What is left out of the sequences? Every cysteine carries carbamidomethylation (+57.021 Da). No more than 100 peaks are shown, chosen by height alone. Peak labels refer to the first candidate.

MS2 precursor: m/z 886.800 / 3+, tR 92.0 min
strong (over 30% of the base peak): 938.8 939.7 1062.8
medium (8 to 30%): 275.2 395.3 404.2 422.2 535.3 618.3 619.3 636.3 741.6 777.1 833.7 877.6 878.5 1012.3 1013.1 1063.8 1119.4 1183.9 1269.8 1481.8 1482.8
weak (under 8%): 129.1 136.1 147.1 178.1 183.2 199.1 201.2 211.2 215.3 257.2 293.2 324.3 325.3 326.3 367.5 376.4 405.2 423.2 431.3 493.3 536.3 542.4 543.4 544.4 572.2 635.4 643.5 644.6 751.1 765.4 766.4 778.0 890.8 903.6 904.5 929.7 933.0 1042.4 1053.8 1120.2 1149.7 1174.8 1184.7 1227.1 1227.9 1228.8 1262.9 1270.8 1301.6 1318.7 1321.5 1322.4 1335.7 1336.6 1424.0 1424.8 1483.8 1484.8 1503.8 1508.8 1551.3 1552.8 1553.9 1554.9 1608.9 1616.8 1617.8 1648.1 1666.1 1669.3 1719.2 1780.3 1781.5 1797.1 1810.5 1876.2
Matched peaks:
129.1 y1-H2O+
136.1 immonium Y
147.1 y1+
178.1 a1+
275.2 b2-H2O+
293.2 b2+
404.2 b3-H2O+
405.2 b3-H2O+ 13C
422.2 b3+
423.2 b3+ 13C
535.3 b4+
536.3 b4+ 13C
618.3 b5-H2O+
619.3 b5-H2O+ 13C
635.4 y11++
636.3 b5+
643.5 y5+
741.6 y13++
765.4 b6-H2O+
777.1 y14++
833.7 y15++
929.7 y17-H2O++
938.8 y17++
1012.3 y18++
1053.8 y19-H2O++
1062.8 y19++
1119.4 y20++
1149.7 a10+
1174.8 y21-H2O++
1183.9 y21++
1227.1 y22++
1269.8 y11+
1270.8 y11+ 13C
1481.8 y13+
1482.8 y13+ 13C
1666.1 y15+
Leading candidate: (+42.01)-YSEITFPILAPDPATNKDVHFLK
Posterior probability: 0.85
Could also be: none
Share of listed intensity explained: 65%
Bond coverage: 12 of 22
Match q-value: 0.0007
Measured neutral mass: 2657.378 Da

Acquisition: Sampled organism(s): Arabidopsis thaliana. Conditions of this sample: material: seedlings; time: 10 days old. Proteins were digested with trypsin. MS instrument: Orbitrap Fusion. Fragment m/z values are accurate only to about 0.5.